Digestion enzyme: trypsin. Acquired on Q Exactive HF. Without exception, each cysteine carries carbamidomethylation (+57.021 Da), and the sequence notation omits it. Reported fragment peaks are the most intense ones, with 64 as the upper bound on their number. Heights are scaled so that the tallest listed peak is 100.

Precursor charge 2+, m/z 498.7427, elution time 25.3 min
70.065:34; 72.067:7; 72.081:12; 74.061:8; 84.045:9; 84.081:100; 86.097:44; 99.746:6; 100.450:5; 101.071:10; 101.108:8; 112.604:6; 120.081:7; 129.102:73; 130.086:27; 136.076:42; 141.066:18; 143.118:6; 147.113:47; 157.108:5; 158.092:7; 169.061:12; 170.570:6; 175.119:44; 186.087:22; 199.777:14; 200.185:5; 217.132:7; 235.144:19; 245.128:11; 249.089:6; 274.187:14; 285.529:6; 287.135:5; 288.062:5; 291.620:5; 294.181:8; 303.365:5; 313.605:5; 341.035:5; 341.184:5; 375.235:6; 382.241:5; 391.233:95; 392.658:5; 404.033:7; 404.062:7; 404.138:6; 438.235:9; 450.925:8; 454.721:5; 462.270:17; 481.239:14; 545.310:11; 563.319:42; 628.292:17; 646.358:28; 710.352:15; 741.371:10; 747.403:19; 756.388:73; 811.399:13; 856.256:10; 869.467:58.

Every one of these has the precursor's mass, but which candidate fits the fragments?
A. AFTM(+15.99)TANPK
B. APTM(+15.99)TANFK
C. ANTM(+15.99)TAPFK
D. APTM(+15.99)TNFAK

C, namely ANTM(+15.99)TAPFK.

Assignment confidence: confident
Explained peaks:
- y1+, 147.113
- y2+, 294.181
- y3+, 391.233
- y4+, 462.270
- y5+, 563.319
- y6+, 710.352
- y7+, 811.399
- b2+, 186.087
- b3+, 287.135
- y1-H2O+, 129.102
- y1-NH3+, 130.086
- y5-H2O+, 545.310
- y6-CH4SO+, 646.358
- y7-CH4SO+, 747.403
- b2-NH3+, 169.061
- a2+, 158.092
- P immonium, 70.065
- T immonium, 74.061
- K-NH3 immonium, 84.081
- K immonium, 101.108
- F immonium, 120.081